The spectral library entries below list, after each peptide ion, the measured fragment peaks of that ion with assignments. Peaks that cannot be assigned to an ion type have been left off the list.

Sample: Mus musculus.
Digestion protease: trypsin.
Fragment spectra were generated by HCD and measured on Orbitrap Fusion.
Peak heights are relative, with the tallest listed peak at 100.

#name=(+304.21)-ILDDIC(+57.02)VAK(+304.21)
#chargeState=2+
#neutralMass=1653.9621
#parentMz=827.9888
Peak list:
(305.215, 57) [intact tag]
(390.305, 47) [a(1)]
(418.299, 100) [b(1)]
(451.321, 71) [y(1)]
(522.359, 45) [y(2)]
(531.383, 32) [b(2)]
(621.426, 12) [y(3)]
(646.410, 33) [b(3)]
(761.437, 74) [b(4)]
(781.457, 31) [y(4)]
(874.521, 27) [b(5)]
(894.541, 19) [y(5)]
(1006.557, 7) [a(6)]
(1009.574, 14) [y(6)]
(1034.551, 36) [b(6)]
(1124.593, 7) [y(7)]
(1133.620, 19) [b(7)]
(1204.664, 11) [b(8)]
(1205.664, 16) [b(8) M+1]
(1237.682, 18) [y(8)]
Reliability: confident, 99%

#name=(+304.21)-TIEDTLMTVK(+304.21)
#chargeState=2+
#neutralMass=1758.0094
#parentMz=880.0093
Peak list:
(406.265, 22) [b(1)]
(451.322, 100) [y(1)]
(550.390, 34) [y(2)]
(651.441, 31) [y(3)]
(763.415, 33) [b(4)]
(977.547, 36) [b(6)]
(996.610, 31) [y(6)]
(1108.583, 26) [b(7)]
(1111.628, 22) [y(7)]
(1209.637, 22) [b(8)]
Reliability: confident, 99%